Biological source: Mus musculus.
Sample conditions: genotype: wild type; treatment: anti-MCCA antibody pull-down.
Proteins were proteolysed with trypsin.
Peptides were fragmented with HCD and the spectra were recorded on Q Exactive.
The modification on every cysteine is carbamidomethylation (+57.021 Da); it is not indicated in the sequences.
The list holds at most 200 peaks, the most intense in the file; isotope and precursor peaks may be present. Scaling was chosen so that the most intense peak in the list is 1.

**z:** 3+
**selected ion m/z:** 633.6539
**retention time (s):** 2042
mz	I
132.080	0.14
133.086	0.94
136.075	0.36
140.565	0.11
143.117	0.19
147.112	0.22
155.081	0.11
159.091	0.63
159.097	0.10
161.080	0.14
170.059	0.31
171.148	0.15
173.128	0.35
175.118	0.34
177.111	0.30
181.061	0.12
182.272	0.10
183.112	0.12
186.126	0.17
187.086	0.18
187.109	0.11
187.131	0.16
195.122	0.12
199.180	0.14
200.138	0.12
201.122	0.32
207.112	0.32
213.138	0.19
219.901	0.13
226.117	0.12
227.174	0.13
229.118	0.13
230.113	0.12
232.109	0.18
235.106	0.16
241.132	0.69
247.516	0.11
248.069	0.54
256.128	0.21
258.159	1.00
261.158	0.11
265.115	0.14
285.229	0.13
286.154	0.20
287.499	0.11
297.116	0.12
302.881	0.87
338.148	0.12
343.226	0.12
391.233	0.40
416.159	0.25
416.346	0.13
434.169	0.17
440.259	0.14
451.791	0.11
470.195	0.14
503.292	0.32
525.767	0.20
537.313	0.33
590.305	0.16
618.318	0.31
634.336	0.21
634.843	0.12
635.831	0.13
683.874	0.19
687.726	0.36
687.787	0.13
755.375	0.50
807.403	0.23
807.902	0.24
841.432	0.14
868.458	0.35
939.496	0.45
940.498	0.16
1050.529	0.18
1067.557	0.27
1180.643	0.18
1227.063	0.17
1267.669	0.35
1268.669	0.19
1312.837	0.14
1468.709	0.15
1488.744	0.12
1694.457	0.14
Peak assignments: 159.091 imm. W, 175.118 y1, 258.159 a2, 286.154 b2, 434.169 int. SCVS, 503.292 y5, 525.767 y10-NH3++, 618.318 y6, 683.874 y13++, 755.375 y7, 807.403 y15++, 807.902 y15++ 13C, 868.458 y8, 939.496 y9, 940.498 y9 13C, 1050.529 y10-NH3, 1067.557 y10, 1180.643 y11, 1267.669 y12, 1268.669 y12 13C
Top candidate: WVSCVSLQALHDALSGR, firm
Elemental formula: C82H131N25O25S
Calculated monoisotopic mass: 1897.9469 Da
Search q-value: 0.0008
Protein's organism: Mus musculus
Measured neutral mass: 1897.940 Da
Order not shown by the fragments: W1-V2, S3-C4, A13-G16